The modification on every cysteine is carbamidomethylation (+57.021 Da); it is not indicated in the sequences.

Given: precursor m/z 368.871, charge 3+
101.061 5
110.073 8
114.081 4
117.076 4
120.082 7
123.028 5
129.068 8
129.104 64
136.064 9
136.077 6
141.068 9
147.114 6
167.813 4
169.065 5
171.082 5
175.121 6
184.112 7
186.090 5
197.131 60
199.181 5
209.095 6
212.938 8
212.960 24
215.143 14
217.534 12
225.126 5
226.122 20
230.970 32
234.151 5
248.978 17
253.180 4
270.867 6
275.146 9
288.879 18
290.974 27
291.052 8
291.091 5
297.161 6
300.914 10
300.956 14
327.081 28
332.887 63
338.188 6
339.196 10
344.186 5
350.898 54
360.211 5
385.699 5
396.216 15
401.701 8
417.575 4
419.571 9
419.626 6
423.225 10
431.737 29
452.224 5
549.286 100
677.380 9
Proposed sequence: ELANKPNYR, probability 0.99
Mods: none
Chemical formula: C48H77N15O15
Theoretical neutral mass: 1103.5724 Da
Matched intensity: 26%
Bonds covered: 7 of 8
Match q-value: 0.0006
Measured neutral mass: 1103.591 Da
Order not shown by the fragments: E1-L2
Fragment ions: 136.077 imm. Y, 175.121 y1, 215.143 a2, 225.126 b2-H2O, 275.146 y4 2+, 338.188 y2, 339.196 y5 2+, 396.216 y6 2+, 423.225 y7-NH3 2+, 431.737 y7 2+, 452.224 y3, 549.286 y4, 677.380 y5

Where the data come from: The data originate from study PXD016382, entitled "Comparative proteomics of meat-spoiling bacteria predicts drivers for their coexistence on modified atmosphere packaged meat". Proteins were cut into peptides with trypsin. Which instrument and fragmentation? Q Exactive HF-X and HCD.